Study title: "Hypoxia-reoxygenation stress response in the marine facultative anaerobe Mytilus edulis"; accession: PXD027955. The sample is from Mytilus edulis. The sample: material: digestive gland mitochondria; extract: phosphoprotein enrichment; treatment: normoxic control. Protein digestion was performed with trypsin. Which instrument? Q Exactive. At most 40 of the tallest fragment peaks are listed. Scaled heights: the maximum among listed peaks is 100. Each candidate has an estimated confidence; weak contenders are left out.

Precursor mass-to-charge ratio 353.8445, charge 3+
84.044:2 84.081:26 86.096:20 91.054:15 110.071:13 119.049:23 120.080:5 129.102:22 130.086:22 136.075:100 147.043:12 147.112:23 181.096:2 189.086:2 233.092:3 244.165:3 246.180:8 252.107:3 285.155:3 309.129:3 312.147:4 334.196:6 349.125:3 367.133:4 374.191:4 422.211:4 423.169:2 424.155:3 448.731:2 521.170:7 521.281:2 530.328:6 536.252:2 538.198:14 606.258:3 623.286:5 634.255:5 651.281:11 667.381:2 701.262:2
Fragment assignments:
147.112 → y1
246.180 → y2
530.328 → y5
667.381 → y6
334.196 → y6++
448.731 → y8++
701.262 → b6
129.102 → y1-H2O
130.086 → y1-NH3
252.107 → NH internal
285.155 → GNI internal
309.129 → NHG internal
367.133 → DNH internal
422.211 → HGNI internal
423.169 → NHGN internal
424.155 → DNHG internal
84.081 → imm(K-NH3)
86.096 → imm(L/I)
110.071 → imm(H)
136.075 → imm(Y)
Call: YDNHGNIVK [secure]
PTMs: none | Backbone bonds with an ion: 6 of 8 | Residues whose order the peaks leave open: D2-N3, G5-N6